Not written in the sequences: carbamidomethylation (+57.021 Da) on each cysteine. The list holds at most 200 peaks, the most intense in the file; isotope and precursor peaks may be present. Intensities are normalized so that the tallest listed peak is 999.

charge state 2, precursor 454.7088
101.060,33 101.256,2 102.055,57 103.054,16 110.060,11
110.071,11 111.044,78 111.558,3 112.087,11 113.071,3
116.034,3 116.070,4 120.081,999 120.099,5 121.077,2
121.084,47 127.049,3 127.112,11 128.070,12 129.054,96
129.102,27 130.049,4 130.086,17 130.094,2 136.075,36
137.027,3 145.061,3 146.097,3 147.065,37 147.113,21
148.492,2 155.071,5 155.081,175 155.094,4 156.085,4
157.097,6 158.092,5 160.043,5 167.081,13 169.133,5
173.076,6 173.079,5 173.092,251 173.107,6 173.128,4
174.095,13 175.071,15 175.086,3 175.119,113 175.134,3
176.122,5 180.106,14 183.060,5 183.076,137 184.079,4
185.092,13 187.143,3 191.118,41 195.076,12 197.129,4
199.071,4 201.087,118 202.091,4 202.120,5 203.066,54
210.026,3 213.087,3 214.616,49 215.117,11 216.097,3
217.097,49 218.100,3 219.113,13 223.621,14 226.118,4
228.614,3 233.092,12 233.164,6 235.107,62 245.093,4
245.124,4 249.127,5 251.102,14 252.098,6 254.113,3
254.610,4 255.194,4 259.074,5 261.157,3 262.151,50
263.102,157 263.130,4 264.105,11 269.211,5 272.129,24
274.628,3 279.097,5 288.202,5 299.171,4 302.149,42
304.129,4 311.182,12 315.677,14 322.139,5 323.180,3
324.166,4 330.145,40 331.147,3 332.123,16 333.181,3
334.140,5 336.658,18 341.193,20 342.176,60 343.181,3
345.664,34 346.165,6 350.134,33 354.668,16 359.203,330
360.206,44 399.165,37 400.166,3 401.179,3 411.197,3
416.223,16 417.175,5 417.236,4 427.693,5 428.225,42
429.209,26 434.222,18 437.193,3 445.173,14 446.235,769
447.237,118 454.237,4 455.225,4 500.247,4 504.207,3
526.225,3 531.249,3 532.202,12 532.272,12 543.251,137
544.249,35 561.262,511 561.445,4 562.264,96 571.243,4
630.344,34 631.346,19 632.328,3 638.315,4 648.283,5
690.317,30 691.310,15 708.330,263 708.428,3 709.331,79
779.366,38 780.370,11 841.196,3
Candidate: EAFDSPSR
How sure: 99%
Next best: none found
PTMs: none; Share of listed intensity explained: 80%; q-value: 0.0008; Protein match: Propionyl-CoA carboxylase beta chain, mitochondrial (pccB, Q8T131); Organism: Dictyostelium discoideum; Order not shown by the fragments: none
Identified fragments: 120.081 immonium F; 446.235 y4; 561.262 y5; 359.203 y3; 708.330 y6; 173.092 a2; 263.102 int FD; 183.076 b2-H2O; 543.251 y5-H2O; 447.237 y4 isotope; 201.087 b2; 175.119 y1; 562.264 y5 isotope; 709.331 y6 isotope; 235.107 int FD-CO; 342.176 y3-NH3; 102.055 a1; 203.066 int DS; 262.151 y2; 214.616 y4-H2O++; 121.084 immonium F isotope; 360.206 y3 isotope; 428.225 y4-H2O; 191.118 int AF-CO; 330.145 b3-H2O; 779.366 y7; 345.664 y6-H2O++; 350.134 int FDS; 690.317 y6-H2O; 429.209 y4-NH3; 272.129 y5-H2O++; 341.193 y3-H2O; 354.668 y6++; 332.123 int FDS-H2O; 175.071 int DS-CO; 223.621 y4++; 445.173 b4-H2O; 167.081 int SP-H2O; 219.113 int AF; 174.095 a2 isotope; 185.092 int SP; 532.202 b5-H2O; 264.105 int FD isotope; 112.087 immonium R-NH3; 215.117 y4-H2O++ isotope; 780.370 y7 isotope; 346.165 y6-H2O++ isotope; 157.097 int SP-CO; 158.092 y1-NH3; 334.140 int AFD; 176.122 y1 isotope; 202.091 b2 isotope; 184.079 b2-H2O isotope; 245.124 y2-NH3; 331.147 b3-H2O isotope; 343.181 y3-NH3 isotope

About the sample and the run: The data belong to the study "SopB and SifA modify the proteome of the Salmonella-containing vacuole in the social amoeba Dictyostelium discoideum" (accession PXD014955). Species in the dataset: Dictyostelium discoideum and Salmonella enterica subsp. enterica serovar Typhimurium str. 14028S. Experimental condition: fraction: gel slice 5. Enzyme used for proteolysis: trypsin. The peptide ions were fragmented by HCD; the mass spectrometer was Q Exactive.